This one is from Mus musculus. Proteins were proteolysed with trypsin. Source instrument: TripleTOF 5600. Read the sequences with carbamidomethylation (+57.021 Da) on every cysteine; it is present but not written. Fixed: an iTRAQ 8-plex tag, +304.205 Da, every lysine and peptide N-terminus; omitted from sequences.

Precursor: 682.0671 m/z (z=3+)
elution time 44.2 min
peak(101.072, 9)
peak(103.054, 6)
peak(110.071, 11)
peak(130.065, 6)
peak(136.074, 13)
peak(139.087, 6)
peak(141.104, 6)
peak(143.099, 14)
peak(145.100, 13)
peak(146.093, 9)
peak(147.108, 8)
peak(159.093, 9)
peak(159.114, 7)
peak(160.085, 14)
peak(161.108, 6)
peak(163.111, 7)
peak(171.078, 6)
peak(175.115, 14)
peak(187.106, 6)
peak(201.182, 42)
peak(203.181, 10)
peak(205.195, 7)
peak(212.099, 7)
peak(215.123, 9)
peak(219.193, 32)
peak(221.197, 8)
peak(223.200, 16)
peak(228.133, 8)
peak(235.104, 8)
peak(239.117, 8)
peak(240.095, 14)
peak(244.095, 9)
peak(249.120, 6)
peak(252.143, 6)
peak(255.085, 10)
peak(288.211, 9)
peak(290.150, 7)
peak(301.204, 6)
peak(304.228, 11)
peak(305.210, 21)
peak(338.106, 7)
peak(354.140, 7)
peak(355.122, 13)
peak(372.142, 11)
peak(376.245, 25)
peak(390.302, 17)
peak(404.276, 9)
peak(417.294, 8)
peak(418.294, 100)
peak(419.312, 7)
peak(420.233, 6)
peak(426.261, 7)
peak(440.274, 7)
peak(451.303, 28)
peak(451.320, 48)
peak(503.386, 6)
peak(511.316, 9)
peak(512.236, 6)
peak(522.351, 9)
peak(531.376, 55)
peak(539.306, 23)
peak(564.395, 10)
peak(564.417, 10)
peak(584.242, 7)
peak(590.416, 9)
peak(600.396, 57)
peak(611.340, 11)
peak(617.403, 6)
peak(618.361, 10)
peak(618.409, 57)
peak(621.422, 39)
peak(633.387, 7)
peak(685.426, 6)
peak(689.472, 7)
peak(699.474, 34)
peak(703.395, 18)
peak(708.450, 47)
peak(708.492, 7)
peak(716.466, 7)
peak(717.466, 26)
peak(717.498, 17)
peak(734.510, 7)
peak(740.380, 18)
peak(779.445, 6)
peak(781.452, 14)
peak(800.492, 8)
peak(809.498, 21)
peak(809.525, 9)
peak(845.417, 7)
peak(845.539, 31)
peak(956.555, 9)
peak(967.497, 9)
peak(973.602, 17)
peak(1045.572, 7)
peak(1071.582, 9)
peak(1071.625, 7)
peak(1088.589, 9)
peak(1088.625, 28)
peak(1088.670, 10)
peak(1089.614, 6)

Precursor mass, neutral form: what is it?
Multiplying (m/z − 1.00728) by 3 gives a neutral mass of 2043.179 Da.

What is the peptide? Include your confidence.
LLSVQQDFTSGLK - 0.99

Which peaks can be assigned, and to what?
b1 at 418.294, b3-H2O at 600.396, b3 at 618.409, b2 at 531.376, y1 at 451.320, y4 at 708.450, y3 at 621.422, b4-H2O at 699.474, b5 at 845.539, b7 at 1088.625, b4 at 717.466, y5 at 809.498, cleaved tag at 305.210, a1 at 390.302, b6 at 973.602, y2 at 564.395, y6 at 956.555, y7 at 1071.582, a3 at 590.416, internal VQ at 228.133, internal SV-CO at 159.114, internal SV at 187.106, a2 at 503.386, internal FT at 249.120

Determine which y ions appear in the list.
y1, y2, y3, y4, y5, y6 and y7.

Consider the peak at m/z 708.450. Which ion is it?
What appears at m/z 708.450 is y4, namely the last 4 residues (SGLK), charge 1+.